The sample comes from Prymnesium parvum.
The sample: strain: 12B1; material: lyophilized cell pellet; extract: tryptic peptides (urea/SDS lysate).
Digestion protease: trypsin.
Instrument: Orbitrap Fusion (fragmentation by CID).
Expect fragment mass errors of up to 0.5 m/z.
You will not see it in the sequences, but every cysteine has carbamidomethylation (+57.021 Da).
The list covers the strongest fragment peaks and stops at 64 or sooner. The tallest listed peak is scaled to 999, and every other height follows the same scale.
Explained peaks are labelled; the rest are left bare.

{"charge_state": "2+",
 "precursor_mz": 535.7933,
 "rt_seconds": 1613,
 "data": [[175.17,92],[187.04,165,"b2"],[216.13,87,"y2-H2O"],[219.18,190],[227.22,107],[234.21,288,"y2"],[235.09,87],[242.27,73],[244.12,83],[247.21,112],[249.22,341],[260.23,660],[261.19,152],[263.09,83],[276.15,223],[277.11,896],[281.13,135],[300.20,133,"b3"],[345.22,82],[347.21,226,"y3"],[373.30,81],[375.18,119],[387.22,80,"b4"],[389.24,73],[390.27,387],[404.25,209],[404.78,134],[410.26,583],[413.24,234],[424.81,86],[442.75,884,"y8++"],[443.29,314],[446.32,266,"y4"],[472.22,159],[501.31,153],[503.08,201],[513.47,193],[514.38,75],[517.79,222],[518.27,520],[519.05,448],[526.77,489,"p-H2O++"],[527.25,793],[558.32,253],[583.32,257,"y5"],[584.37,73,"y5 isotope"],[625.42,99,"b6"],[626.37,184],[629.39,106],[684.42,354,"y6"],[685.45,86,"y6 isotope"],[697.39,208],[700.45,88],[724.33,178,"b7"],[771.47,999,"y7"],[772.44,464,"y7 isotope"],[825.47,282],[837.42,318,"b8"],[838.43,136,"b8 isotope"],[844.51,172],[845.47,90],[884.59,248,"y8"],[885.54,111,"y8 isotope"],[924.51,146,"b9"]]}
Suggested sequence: GEISTHVISK (prob. 99%)
Modifications: none | Molecular formula: C46H79N13O16 | Calculated mass: 1069.5768 Da | Error: -4.4 ppm | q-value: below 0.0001 | From protein: Uncharacterized protein (AB1Y20_013445, A0AB34IFG7) | Location: 76-85 | Neutral mass: 1069.572 Da